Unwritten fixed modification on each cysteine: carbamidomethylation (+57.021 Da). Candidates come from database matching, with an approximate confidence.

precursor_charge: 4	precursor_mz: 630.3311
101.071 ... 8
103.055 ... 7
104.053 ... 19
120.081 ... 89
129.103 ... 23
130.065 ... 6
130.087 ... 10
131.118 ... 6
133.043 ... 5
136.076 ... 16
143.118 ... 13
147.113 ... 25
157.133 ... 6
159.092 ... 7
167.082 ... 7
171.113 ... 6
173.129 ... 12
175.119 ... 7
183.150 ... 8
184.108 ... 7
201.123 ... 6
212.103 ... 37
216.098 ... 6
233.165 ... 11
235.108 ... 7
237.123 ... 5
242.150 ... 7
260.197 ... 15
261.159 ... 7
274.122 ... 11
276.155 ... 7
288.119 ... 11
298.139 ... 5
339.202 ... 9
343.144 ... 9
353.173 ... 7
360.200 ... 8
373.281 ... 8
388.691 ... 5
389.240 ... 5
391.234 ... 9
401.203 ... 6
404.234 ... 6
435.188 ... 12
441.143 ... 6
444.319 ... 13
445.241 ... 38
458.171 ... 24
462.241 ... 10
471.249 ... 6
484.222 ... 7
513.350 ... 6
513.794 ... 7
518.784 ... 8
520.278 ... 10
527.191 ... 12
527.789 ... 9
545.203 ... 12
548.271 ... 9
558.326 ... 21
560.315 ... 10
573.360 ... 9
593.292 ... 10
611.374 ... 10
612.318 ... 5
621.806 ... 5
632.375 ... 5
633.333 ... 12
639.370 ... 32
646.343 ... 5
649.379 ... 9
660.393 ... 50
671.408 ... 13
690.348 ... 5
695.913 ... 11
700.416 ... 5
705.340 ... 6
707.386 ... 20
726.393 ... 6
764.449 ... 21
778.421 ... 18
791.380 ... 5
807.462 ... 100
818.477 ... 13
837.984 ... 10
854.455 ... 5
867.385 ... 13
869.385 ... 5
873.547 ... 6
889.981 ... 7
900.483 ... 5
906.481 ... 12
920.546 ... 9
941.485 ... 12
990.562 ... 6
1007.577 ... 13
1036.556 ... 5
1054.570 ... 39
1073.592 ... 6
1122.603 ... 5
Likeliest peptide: LCNKPIQSLPNMDSIFSEALLK
Confidence: 99%
Lower-ranked matches: none in contention
Mods: only the fixed ones | Source protein: Peroxisomal bifunctional enzyme (EHHADH, Q08426) | Location: 198-219 | Species: Homo sapiens | Neutral mass: 2517.295 Da | Order taken from the database: L1-C2, N3-I6, P10-N11
Labelled peaks: 807.462 [y7]; 120.081 [Imm-F]; 660.393 [y6]; 1054.570 [b9]; 212.103 [internal-PN]; 147.113 [y1]; 458.171 [internal-PNMD]; 129.103 [y1-H2O]; 104.053 [Imm-M]; 260.197 [y2]; 444.319 [y4]; 1007.577 [y9]; 173.129 [internal-SL-CO]; 435.188 [internal-FSEA]; 633.333 [b11^2]; 545.203 [internal-PNMDS]; 941.485 [b8]; 274.122 [b2]; 288.119 [internal-SEA]; 233.165 [internal-IF-CO]; 130.087 [y1-NH3]; 462.241 [b8-H2O^2]; 527.789 [b9^2]; 573.360 [y5]; 339.202 [internal-PIQ]; 920.546 [y8]; 343.144 [internal-PNM]; 101.071 [Imm-Q]; 518.784 [b9-H2O^2]; 373.281 [y3]; 235.108 [internal-FS]; 242.150 [internal-IQ]; 261.159 [internal-IF]; 184.108 [internal-PN-CO]; 404.234 [y7^2]; 401.203 [internal-SEAL]; 216.098 [internal-QS]; 201.123 [internal-SL]; 471.249 [b8^2]; 726.393 [b6]; 854.455 [b7]; 791.380 [b14-NH3^2]; 1122.603 [y10]; 690.348 [b12-NH3^2]; 133.043 [Imm-C(cam)]; 1036.556 [b9-H2O]

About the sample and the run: Organism(s): Homo sapiens. The sample: material: kidney tissue; method: LC-MS/MS, Q Exactive HF. Protein cleavage by trypsin. Method used for fragmentation: HCD.